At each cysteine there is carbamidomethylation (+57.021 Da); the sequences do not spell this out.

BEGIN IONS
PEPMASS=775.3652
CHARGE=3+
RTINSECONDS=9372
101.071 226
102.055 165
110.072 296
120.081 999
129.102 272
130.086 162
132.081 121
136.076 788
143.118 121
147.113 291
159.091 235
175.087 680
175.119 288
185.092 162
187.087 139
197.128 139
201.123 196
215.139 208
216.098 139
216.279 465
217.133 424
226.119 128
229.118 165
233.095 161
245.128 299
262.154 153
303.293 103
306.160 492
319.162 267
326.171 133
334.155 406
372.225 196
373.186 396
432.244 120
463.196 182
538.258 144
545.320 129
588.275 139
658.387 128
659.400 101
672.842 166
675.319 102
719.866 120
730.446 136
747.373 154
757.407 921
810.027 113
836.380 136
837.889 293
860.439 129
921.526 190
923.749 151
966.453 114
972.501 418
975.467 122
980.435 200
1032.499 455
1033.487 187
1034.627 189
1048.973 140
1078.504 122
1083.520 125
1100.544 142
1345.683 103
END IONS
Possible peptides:
#1 EMYDDGVGLPFQSQPDLIGDK, fairly confident
Formula: C102H154N24O36S; Mass error: +2.6 ppm; Bond coverage: 8 of 20; Protein: Protein O-GlcNAcase (OGA, O60502); Taxon: Homo sapiens; Measured neutral mass: 2323.074 Da
Marked peaks:
y1: 147.113
y3: 319.162
y4: 432.244
y7: 757.407
y9: 972.501
y10: 1100.544
y12^2: 672.842
y19^2: 1032.499
y1-H2O: 129.102
y1-NH3: 130.086
y10-NH3: 1083.520
a1: 102.055
a2: 233.095
int PDL: 326.171
int PFQ: 373.186
int PFQSQ: 588.275
imm. Q: 101.071
imm. F: 120.081
imm. Y: 136.076

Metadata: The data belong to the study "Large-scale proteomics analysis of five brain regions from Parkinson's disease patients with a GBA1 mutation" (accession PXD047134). Organism(s): Homo sapiens. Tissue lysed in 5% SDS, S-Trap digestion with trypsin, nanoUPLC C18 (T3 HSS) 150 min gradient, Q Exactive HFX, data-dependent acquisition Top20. Recorded for this sample: material: brain tissue; clinical group: control. The proteins had been digested by trypsin. Fragmentation: HCD.